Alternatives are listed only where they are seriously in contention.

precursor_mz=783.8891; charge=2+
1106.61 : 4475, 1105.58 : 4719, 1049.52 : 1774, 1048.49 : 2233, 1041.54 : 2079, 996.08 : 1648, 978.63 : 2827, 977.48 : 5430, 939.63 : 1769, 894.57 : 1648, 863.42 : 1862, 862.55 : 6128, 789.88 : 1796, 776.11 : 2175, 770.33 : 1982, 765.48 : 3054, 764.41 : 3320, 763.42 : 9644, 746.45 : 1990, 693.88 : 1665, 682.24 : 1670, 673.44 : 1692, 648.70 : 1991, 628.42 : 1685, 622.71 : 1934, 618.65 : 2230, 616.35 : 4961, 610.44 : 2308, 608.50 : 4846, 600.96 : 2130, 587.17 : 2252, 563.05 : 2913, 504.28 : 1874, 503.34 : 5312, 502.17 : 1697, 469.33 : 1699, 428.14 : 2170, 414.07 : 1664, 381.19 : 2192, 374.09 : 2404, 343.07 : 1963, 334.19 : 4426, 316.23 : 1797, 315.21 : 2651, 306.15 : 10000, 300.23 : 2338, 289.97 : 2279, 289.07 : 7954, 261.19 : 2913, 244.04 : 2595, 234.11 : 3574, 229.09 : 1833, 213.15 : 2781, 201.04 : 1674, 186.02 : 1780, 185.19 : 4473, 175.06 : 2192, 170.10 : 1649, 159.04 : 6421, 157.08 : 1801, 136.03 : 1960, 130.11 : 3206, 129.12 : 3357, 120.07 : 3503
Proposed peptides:
  WFQGADVFLEQAR (prob. 0.99)
Calculated mass: 1565.7627 Da; Intensity explained: 40%; Bond coverage: 10 of 12; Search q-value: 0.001; Residues the ladder does not order: W1-F2, Q11-A12
Annotation: 120.07 -> immonium F; 157.08 -> y1-H2O; 175.06 -> y1; 306.15 -> a2; 334.19 -> b2; 374.09 -> y3; 502.17 -> b4-NH3; 503.34 -> y4; 504.28 -> y4 isotope; 616.35 -> y5; 763.42 -> y6; 764.41 -> y6 isotope; 862.55 -> y7; 863.42 -> y7 isotope; 977.48 -> y8; 978.63 -> y8 isotope; 1048.49 -> y9; 1049.52 -> y9 isotope; 1105.58 -> y10

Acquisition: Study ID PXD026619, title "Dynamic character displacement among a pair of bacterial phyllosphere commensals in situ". The study's record names Rhizobium sp. Leaf68 and Sphingomonas sp. Leaf257. The protease used was trypsin. The spectra come from Orbitrap Fusion, and fragmentation was by HCD. Low-resolution MS/MS; allow 0.5 m/z on fragment masses.